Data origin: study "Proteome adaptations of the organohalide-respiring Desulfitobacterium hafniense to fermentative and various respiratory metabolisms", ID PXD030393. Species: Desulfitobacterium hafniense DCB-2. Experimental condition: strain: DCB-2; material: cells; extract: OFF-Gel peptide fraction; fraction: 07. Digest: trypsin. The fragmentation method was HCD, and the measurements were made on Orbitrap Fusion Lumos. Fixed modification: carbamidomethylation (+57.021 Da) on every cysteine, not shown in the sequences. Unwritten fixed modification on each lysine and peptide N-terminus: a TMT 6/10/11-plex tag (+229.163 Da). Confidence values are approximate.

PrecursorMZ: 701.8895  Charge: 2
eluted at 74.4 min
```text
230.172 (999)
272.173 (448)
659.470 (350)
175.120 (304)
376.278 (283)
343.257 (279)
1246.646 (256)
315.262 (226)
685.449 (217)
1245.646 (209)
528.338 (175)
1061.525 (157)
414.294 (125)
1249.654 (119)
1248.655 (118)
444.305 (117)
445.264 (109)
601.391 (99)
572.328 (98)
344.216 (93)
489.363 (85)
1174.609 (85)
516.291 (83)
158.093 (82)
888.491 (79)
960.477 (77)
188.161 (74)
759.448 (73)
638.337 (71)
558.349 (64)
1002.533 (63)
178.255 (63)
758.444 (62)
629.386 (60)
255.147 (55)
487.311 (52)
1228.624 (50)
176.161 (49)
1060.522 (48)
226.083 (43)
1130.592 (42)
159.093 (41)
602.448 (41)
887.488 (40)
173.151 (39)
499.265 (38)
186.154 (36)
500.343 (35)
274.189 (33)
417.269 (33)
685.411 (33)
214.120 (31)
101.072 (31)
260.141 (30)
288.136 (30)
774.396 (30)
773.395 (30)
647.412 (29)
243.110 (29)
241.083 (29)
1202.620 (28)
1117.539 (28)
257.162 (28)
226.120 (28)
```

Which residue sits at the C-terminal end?
Arginine [R].

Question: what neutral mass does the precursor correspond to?
1401.764 Da. Working: subtract the proton mass 1.00728 from the m/z, then multiply by 2.

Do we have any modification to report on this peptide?
No.

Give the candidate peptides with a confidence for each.
LTWQENQVR
Confidence: confident
Could also be: none close

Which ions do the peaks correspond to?
101.072 -> Q immonium; 158.093 -> y1-NH3; 159.093 -> W immonium; 175.120 -> y1; 230.172 -> tag ion; 257.162 -> y2-NH3; 274.189 -> y2; 315.262 -> a1; 343.257 -> b1; 444.305 -> b2; 499.265 -> y4-NH3; 516.291 -> y4; 758.444 -> b4; 773.395 -> y6; 774.396 -> y6 isotope; 887.488 -> b5; 1060.522 -> y8

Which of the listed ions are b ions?
b1, b2, b4 and b5.

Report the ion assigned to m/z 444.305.
The m/z 444.305 peak is b2, meaning the first 2 residues (LT), charge 1+.

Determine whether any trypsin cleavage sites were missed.
Missed cleavages: none.